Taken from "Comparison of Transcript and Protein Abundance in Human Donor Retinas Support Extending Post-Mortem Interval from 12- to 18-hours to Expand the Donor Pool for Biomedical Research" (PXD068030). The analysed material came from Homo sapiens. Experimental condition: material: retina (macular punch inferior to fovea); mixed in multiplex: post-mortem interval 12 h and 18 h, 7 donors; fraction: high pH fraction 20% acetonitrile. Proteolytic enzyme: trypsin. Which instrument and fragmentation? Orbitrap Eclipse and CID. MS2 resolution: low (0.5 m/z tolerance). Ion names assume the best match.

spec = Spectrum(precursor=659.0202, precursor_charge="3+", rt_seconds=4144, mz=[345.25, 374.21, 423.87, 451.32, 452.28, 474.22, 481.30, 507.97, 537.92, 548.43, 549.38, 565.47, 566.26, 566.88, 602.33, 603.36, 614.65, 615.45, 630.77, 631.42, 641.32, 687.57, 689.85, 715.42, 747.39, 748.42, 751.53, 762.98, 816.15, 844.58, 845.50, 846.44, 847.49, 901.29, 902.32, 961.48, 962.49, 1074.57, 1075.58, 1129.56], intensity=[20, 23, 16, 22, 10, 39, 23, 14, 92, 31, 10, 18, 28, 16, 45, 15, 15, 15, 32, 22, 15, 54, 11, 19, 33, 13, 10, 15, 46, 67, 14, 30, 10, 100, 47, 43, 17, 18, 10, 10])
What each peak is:
345.25  y3
474.22  y4
602.33  y5
715.42  y6
451.32  y8++
507.97  y9++
1129.56  y10
565.47  y10++
614.65  y11++
747.39  b5
374.21  b5++
846.44  b6
423.87  b6++
961.48  b7
1074.57  b8
537.92  b8++
566.26  b9++
630.77  b10++
687.57  b11++
751.53  b12++
816.15  b13++
901.29  b15++
844.58  b14++ or y7
603.36  y5 iso1
748.42  b5 iso1
847.49  b6 iso1
962.49  b7 iso1
1075.58  b8 iso1
Peptide: (+304.21)-NGDGVVDIGELQEGLR
Confidence: 0.99
Molecular formula: C77[13C]7H140N22[15N]2O30; Error: +2.3 ppm; Backbone bonds with an ion: 10 of 15; Protein: Mitochondrial adenyl nucleotide antiporter SLC25A24 (SLC25A24, Q6NUK1); Species: Homo sapiens; Precursor neutral mass: 1974.039 Da; Order not fixed by the main ion series: N1-V5, G14-L15